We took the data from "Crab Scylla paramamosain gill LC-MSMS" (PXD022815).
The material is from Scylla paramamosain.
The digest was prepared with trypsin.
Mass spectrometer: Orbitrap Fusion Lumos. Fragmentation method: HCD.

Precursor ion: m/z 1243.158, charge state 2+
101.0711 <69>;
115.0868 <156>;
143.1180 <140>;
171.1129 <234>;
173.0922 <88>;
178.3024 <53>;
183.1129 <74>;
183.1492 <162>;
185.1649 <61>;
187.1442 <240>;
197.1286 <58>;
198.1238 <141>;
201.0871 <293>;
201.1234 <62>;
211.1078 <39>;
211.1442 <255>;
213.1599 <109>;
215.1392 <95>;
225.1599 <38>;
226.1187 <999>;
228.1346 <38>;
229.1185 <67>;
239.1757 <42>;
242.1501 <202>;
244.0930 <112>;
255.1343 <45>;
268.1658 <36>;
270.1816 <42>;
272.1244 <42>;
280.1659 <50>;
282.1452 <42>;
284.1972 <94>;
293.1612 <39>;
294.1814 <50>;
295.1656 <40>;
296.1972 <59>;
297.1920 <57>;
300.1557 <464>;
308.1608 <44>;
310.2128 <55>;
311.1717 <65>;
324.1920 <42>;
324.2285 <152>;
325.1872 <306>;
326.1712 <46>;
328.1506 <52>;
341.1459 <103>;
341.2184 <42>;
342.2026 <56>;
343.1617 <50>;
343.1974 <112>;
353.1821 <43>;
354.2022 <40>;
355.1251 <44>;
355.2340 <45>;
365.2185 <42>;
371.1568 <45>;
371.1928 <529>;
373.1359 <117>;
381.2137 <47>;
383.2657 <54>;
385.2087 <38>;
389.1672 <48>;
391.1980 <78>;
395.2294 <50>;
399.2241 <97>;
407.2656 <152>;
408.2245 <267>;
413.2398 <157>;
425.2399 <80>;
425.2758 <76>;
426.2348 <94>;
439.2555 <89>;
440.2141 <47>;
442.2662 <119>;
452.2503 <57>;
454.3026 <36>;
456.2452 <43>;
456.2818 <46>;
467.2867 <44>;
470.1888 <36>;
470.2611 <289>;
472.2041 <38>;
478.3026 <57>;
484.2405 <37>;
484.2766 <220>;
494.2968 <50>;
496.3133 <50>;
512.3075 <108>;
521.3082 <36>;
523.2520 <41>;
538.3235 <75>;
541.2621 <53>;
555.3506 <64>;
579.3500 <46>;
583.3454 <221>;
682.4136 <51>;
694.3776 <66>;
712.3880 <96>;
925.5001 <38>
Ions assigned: [(295.1656, "y2"), (171.1129, "b2"), (242.1501, "b3"), (371.1928, "b4"), (470.2611, "b5"), (583.3454, "b6"), (682.4136, "b7"), (925.5001, "b9"), (353.1821, "b4-H2O"), (452.2503, "b5-H2O"), (143.1180, "a2"), (343.1974, "a4"), (442.2662, "a5"), (555.3506, "a6"), (101.0711, "immonium Q")]
Peptide call: AVAEVLVNEEPLLTATDPQVTLY
Match confidence: possible
Also possible: nothing close
Observed mass: 2484.301 Da